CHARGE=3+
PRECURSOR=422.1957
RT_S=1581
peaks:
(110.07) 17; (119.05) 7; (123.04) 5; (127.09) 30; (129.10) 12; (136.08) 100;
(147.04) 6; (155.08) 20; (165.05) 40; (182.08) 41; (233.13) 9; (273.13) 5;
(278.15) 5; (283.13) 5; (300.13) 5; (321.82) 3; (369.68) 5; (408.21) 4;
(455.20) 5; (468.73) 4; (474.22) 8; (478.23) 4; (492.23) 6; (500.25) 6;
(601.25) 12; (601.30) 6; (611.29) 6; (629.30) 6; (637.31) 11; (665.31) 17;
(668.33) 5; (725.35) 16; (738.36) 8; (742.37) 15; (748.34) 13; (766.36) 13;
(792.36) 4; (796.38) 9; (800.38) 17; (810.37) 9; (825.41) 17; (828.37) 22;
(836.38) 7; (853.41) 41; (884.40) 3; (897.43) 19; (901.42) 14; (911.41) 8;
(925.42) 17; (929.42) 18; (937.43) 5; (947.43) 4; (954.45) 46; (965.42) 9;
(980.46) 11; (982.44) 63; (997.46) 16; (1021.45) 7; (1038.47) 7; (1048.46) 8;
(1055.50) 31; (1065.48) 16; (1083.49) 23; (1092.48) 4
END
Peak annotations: y1 182.08; y2 283.13; y6 810.37; y7 947.43; y7^2 474.22; b2 155.08; b4 455.20; b6 725.35; b7 853.41; b8 982.44; b9 1083.49; y6-18 792.36; y7-18 929.42; y8-18 1092.48; b3-18 300.13; b7-17 836.38; b8-17 965.42; b9-18 1065.48; a2 127.09; a7 825.41; a8 954.45; a9 1055.50; int. HNR 408.21; int. PYHNRQ 796.38; immonium H 110.07; immonium Y 136.08
Peptide: GPYHNRQETY
Estimated probability: 99%
Molecular formula: C55H77N17O18
Mass error: +1.6 ppm
Bonds covered: 7 of 9
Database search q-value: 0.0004
Protein: Transmembrane 9 superfamily member 3 (TM9SF3, Q9HD45)
Position in protein: 49-58
Neutral mass: 1263.565 Da
Residues the ladder does not order: G1-P2, N5-R6

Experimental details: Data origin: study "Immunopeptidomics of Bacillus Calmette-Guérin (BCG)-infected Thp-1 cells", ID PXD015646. The sample: organism: Homo sapiens infected with Mycobacterium bovis BCG; strain: THP-1; material: macrophage-like cells (PMA-differentiated); treatment: infection with BCG-GFP; extract: HLA class I-bound peptides (W6/32 immunoprecipitation); fraction: pooled odd HPLC fractions. Proteolytic digestion was not part of the sample preparation. Mass spectrometer used: Orbitrap Fusion Lumos.